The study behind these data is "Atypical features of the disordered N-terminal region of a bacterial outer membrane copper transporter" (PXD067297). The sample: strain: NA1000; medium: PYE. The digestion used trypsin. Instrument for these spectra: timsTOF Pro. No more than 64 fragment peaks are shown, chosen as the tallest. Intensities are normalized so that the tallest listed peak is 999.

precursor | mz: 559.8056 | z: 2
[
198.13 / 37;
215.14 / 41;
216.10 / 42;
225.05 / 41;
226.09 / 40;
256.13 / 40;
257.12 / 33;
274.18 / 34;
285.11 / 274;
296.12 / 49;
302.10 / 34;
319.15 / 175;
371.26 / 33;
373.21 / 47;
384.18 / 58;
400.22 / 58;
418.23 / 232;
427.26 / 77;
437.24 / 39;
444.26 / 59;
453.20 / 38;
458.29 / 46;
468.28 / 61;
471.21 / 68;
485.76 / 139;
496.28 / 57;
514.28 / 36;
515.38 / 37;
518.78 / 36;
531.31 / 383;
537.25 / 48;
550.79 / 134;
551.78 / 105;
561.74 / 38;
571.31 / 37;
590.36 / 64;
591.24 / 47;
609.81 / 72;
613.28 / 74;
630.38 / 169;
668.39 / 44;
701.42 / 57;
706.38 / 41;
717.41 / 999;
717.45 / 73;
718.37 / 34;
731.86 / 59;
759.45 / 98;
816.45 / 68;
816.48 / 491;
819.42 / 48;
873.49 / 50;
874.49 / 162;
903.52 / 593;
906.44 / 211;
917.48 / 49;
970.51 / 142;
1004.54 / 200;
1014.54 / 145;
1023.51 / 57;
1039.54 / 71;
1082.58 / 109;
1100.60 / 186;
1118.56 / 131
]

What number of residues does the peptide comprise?
The peptide is 11 residues long.

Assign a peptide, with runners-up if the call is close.
NTSVSVLVDGK
Match probability: 0.99

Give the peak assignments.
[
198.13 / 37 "none";
215.14 / 41 "none";
216.10 / 42 "b2";
225.05 / 41 "none";
226.09 / 40 "none";
256.13 / 40 "none";
257.12 / 33 "none";
274.18 / 34 "none";
285.11 / 274 "b3-H2O";
296.12 / 49 "none";
302.10 / 34 "none";
319.15 / 175 "none";
371.26 / 33 "none";
373.21 / 47 "int SVSV";
384.18 / 58 "b4-H2O";
400.22 / 58 "y4-H2O";
418.23 / 232 "y4";
427.26 / 77 "int VLVD";
437.24 / 39 "none";
444.26 / 59 "none";
453.20 / 38 "none";
458.29 / 46 "none";
468.28 / 61 "none";
471.21 / 68 "none";
485.76 / 139 "none";
496.28 / 57 "none";
514.28 / 36 "none";
515.38 / 37 "none";
518.78 / 36 "none";
531.31 / 383 "y5";
537.25 / 48 "none";
550.79 / 134 "parent-H2O++";
551.78 / 105 "none";
561.74 / 38 "none";
571.31 / 37 "none";
590.36 / 64 "none";
591.24 / 47 "none";
609.81 / 72 "none";
613.28 / 74 "none";
630.38 / 169 "y6";
668.39 / 44 "none";
701.42 / 57 "none";
706.38 / 41 "none";
717.41 / 999 "y7";
717.45 / 73 "none";
718.37 / 34 "none";
731.86 / 59 "none";
759.45 / 98 "none";
816.45 / 68 "none";
816.48 / 491 "y8";
819.42 / 48 "none";
873.49 / 50 "none";
874.49 / 162 "none";
903.52 / 593 "y9";
906.44 / 211 "none";
917.48 / 49 "none";
970.51 / 142 "none";
1004.54 / 200 "none";
1014.54 / 145 "none";
1023.51 / 57 "none";
1039.54 / 71 "none";
1082.58 / 109 "none";
1100.60 / 186 "none";
1118.56 / 131 "none"
]

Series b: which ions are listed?
b2.

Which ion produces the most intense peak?
The signal at m/z 717.41 corresponds to y7, namely the last 7 residues (SVLVDGK), charge 1+.

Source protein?
DNA-directed RNA polymerase subunit beta' (rpoC, Q9AAU1), residues 973 to 983.

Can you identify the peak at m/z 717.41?
Assignment for m/z 717.41: y7, i.e. the last 7 residues (SVLVDGK), charge 1+.